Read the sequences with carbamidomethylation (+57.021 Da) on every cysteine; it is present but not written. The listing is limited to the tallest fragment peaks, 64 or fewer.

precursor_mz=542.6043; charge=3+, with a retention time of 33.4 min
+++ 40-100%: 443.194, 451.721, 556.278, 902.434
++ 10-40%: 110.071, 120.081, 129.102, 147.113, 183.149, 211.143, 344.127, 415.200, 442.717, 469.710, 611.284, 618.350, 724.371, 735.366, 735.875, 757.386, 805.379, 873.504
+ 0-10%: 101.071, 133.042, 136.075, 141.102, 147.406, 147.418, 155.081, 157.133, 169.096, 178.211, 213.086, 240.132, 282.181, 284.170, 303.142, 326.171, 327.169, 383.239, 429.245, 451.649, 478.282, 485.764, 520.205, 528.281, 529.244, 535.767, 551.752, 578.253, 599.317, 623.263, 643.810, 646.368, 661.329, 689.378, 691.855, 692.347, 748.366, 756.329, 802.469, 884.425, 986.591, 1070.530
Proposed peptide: PDMVIPAPGSYDVHK, almost certain
Modified residues: none; Precursor mass error: -0.5 ppm; Intensity explained: 69%; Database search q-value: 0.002; Observed mass: 1624.791 Da; Cleavage: one end was not made by the enzyme; Residues whose order the peaks leave open: P1-D2, P6-A7, Y11-D12
Peaks accounted for:
* 110.07 = imm. H
* 129.10 = y1-H2O
* 136.08 = imm. Y
* 141.10 = int PA-CO
* 147.11 = y1
* 155.08 = int PG
* 169.10 = int PA
* 183.15 = int IP-CO
* 211.14 = int IP
* 213.09 = b2
* 282.18 = int IPA
* 284.17 = y2
* 344.13 = b3
* 383.24 = y3
* 415.20 = a4
* 442.72 = y8-H2O(2+)
* 443.19 = b4
* 451.72 = y8(2+)
* 520.21 = int PGSYD
* 528.28 = a5
* 535.77 = y10(2+)
* 556.28 = b5
* 661.33 = y5
* 724.37 = b7
* 748.37 = y6
* 805.38 = y7
* 884.43 = y8-H2O
* 902.43 = y8
* 1070.53 = y10

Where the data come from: Sample conditions: run type: standard; material: synthetic tryptic peptide pool. Fragmentation: HCD; instrument: Orbitrap Fusion ETD. These are synthetic peptides, not a digest.